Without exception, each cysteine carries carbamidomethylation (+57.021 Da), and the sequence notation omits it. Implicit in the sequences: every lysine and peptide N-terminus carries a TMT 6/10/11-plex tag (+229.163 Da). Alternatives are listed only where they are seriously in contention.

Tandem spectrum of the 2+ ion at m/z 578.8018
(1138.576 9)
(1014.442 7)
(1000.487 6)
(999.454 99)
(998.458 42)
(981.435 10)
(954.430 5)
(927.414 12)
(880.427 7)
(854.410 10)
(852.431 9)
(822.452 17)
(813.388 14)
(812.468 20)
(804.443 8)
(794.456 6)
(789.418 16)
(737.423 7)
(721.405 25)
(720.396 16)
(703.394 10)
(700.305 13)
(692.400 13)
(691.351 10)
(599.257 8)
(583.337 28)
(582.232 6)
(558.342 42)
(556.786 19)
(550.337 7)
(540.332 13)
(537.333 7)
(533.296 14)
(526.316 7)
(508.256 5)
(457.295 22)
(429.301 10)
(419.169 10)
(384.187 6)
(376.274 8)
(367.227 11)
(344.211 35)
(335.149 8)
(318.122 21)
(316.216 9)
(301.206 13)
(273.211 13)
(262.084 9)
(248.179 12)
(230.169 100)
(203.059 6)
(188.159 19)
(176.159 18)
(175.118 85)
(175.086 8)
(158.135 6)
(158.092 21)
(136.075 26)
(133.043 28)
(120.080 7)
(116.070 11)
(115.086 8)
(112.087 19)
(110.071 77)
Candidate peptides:
- NLTYTCR, high, 99%
Modified residues: only the fixed ones
Molecular formula: C46[13C]4H82N13[15N]O15S
Precursor error: -1.6 ppm
Explained intensity: 47%
Bonds covered: 6 of 6
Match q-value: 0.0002
Taxon: Nematostella vectensis
Assignments: 230.17: tag ion; 175.12: y_1; 558.34: b_3; 344.21: b_1; 133.04: C(cam) immonium; 136.08: Y immonium; 721.41: b_4; 457.30: b_2; 318.12: y_2-NH3; 158.09: y_1-NH3; 112.09: R-NH3 immonium; 822.45: b_5; 813.39: y_6; 700.31: y_5; 540.33: b_3-H2O; 703.39: b_4-H2O; 429.30: a_2; 419.17: y_3-NH3; 316.22: a_1; 599.26: y_4; 804.44: b_5-H2O; 335.15: y_2; 794.46: a_5; 582.23: y_4-NH3

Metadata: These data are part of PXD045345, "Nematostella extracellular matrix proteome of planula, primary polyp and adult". The sample was obtained from Nematostella vectensis. Sample details: material: decellularized mesoglea (extracellular matrix). Proteins were proteolysed with trypsin. Tandem mass spectra were obtained on Q Exactive.